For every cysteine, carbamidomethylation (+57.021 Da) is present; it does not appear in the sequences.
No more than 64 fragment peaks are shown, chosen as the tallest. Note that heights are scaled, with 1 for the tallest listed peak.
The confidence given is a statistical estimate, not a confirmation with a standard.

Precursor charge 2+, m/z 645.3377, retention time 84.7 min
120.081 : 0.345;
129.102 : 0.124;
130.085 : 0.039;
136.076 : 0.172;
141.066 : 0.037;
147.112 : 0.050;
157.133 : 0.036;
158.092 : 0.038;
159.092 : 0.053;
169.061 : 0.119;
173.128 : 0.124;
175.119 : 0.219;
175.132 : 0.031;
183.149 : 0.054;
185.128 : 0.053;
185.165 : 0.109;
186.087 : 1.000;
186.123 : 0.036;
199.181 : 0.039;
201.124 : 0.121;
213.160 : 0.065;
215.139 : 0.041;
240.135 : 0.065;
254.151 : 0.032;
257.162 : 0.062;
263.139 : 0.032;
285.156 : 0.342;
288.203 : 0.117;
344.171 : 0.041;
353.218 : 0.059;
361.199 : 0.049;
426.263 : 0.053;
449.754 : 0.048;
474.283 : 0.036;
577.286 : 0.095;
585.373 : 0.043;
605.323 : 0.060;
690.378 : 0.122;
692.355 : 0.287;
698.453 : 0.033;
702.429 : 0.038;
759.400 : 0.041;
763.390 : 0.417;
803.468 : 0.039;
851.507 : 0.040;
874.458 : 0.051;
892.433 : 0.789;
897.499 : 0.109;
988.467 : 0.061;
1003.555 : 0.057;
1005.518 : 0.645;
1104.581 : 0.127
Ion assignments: 186.087 is b2; 892.433 is y7; 1005.518 is y8; 763.390 is y6; 285.156 is b3; 692.355 is y5; 175.119 is y1; 1104.581 is y9; 169.061 is b2-NH3; 185.165 is internal VL-CO; 213.160 is internal VL; 257.162 is a3; 605.323 is y4; 159.092 is imm W; 361.199 is y2; 344.171 is y2-NH3; 158.092 is a2; 474.283 is y3
Call: ANVLEASMLWR [confident, 99%]
Mods: none; Chemical formula: C57H92N16O16S; Species: Solanum lycopersicum; Residues the ladder does not order: A1-N2

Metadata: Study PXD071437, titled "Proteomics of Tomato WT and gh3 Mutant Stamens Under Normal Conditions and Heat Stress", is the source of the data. Sample: Solanum lycopersicum. Protein cleavage by trypsin. The mass spectrometer was Q Exactive.